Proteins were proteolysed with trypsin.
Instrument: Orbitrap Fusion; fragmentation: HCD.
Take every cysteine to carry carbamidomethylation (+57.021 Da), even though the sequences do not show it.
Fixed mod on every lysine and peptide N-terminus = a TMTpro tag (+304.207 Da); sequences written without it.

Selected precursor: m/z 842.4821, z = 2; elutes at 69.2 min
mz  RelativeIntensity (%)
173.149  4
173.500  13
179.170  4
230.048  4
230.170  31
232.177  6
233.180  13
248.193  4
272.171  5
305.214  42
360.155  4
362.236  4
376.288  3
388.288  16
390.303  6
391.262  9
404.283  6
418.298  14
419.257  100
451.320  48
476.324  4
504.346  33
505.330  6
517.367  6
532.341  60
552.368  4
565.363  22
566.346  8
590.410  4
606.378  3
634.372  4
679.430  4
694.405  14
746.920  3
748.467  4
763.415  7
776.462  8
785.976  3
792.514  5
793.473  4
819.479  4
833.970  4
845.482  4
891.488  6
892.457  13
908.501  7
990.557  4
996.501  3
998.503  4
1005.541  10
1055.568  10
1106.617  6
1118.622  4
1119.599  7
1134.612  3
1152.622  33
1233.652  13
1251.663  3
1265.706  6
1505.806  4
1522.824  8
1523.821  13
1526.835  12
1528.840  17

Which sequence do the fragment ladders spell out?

The 2+ precursor at m/z 842.4821 corresponds to a neutral mass of 1682.950 Da.

y ladder, starting at 19.018 for water plus a proton, read from the C-terminus:
y1 451.320: +432.302 = K(+304.21)
y2 566.346: +115.026 = D
y3 679.430: +113.084 = L/I
y4 792.514: +113.084 = L/I
Difference between MH+ and the last y ion: 891.44 = a stretch that the mass alone does not identify

b ladder, read from the N-terminal end, beginning with a proton (1.007):
b1 418.298: +417.291 = L/I with the terminal +304.21
b2 505.330: +87.032 = S
b3 634.372: +129.042 = E
b4 763.415: +129.043 = E
b5 892.457: +129.042 = E
b6 1005.541: +113.084 = L/I
b7 1118.622: +113.081 = L/I
b8 1233.652: +115.030 = D
Last b ion to whole peptide (MH+, less water): 432.29 = K(+304.21)

Peptide match LSEEELLDK; calc. mass 1682.959 Da. The mass differences alone cannot distinguish L from I.

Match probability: 99%
Peak identities: {"y1": 451.320, "intact tag": 305.214, "b1": 418.298, "b5": 892.457, "b8": 1233.652, "b6": 1005.541, "y2": 566.346, "b4": 763.415, "a1": 390.303, "b2": 505.330, "y4": 792.514, "b3": 634.372, "y3": 679.430, "b7": 1118.622, "precursor-NH3²⁺": 833.970, "a3": 606.378}